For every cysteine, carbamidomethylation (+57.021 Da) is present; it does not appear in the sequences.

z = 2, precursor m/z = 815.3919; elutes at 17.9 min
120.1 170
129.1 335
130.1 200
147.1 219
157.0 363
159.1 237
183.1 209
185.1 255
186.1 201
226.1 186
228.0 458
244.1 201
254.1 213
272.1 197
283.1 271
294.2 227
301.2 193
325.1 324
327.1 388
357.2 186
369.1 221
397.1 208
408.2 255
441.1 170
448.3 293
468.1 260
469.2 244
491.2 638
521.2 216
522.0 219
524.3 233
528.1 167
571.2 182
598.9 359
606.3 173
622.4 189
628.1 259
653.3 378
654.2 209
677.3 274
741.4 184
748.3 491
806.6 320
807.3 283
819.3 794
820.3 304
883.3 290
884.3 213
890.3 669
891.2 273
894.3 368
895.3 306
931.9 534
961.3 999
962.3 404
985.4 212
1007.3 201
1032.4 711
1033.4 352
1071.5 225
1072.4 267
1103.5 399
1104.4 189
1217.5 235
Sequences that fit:
  LNETTSTGGM(ox)TLNFK, 90%
Mods: oxidation on M10
Chemical formula: C68H112N18O26S
Theoretical neutral mass: 1628.7716 Da
Intensity explained: 17%
Bond coverage: 9 of 14
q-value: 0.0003
Protein match: GM14169p (Mad1, Q95S25)
Position in protein: 597-611
Neutral mass: 1628.769 Da
Order not fixed by the main ion series: L1-N2, S6-T7, G8-M10
Marked peaks:
228.0 → b2
129.1 → y1-H2O
806.6 → parent-H2O++
883.3 → y8
408.2 → y3
294.2 → y2
1071.5 → y10
147.1 → y1
521.2 → y4
622.4 → y5
357.2 → b3
120.1 → Imm-F
441.1 → b4-NH3

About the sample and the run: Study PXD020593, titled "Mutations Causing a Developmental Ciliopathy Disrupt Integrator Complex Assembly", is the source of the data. Species listed for the study: Drosophila melanogaster and Homo sapiens. Recorded for this sample: strain: S2. Proteolysis: trypsin. MS instrument: Orbitrap Fusion. MS2 resolution: low (0.5 m/z tolerance).